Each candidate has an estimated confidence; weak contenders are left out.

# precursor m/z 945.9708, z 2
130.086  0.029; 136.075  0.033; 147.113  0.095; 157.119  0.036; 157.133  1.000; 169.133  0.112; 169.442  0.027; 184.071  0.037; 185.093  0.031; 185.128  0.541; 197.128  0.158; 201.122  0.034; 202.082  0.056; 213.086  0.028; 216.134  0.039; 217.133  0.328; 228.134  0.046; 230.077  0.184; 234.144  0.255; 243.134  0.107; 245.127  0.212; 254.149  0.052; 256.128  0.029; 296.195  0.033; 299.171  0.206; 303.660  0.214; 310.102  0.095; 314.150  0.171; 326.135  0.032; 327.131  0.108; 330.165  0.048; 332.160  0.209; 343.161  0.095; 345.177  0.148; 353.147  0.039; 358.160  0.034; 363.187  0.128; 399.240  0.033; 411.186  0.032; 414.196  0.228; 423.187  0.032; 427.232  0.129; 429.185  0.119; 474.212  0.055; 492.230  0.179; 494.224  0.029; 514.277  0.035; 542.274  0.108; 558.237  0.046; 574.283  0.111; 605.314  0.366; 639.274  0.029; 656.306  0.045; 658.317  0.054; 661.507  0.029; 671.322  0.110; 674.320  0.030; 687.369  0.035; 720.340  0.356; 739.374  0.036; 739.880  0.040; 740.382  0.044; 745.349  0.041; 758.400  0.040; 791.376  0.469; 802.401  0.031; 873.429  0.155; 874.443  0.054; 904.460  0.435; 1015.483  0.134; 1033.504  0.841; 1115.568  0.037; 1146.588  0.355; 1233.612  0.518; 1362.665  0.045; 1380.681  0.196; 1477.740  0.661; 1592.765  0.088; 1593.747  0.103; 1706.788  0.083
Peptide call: AINDPFSIELADLEESK (confident, 99%)
PTMs: none
Chemical formula: C83H131N19O31
Calculated monoisotopic mass: 1889.9258 Da
Cleavages seen: 15 of 16
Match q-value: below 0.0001
Protein match: Phosphoglucomutase (IGS65_002860, A0AAX1K4R5)
Protein positions: 177-193
Taxon: Streptococcus mutans
Measured neutral mass: 1889.927 Da
Stretches of unproven order: A1-I2
Ion assignments: 157.133 [a2]; 1033.504 [y9]; 1477.740 [y13]; 185.128 [b2]; 1233.612 [y11]; 791.376 [y7]; 904.460 [y8]; 605.314 [y5]; 720.340 [y6]; 1146.588 [y10]; 217.133 [int. PF-CO]; 234.144 [y2]; 414.196 [b4]; 245.127 [int. PF]; 332.160 [int. PFS]; 299.171 [b3]; 1380.681 [y12]; 230.077 [int. ND]; 492.230 [y4]; 314.150 [int. PFS-H2O]; 345.177 [y3-H2O]; 1015.483 [y9-H2O]; 363.187 [y3]; 574.283 [int. PFSIE]; 327.131 [int. NDP]; 243.134 [int. IE]; 147.113 [y1]; 343.161 [int. IND]; 1592.765 [y14]; 202.082 [int. ND-CO]; 658.317 [b6]; 330.165 [int. SIE]; 228.134 [int. IN]; 1362.665 [y12-H2O]; 740.382 [y13++ 13C2]; 745.349 [b7]; 739.880 [y13++ 13C]; 216.134 [y2-H2O]; 739.374 [y13++]; 687.369 [int. PFSIEL]; 201.122 [int. SI]; 358.160 [int. DLE]; 185.093 [int. DP-CO]; 130.086 [y1-NH3]; 494.224 [b5-NH3]; 213.086 [int. DP]

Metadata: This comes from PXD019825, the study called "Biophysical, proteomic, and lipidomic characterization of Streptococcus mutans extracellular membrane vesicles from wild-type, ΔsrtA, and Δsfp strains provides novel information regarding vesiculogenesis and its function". The analysed material came from Streptococcus mutans serotype C. The sample: material: cytoplasmic membrane; medium: Terleckyj defined medium; genotype: wild type. Proteins were proteolysed with trypsin. Instrument for these spectra: Q Exactive HF.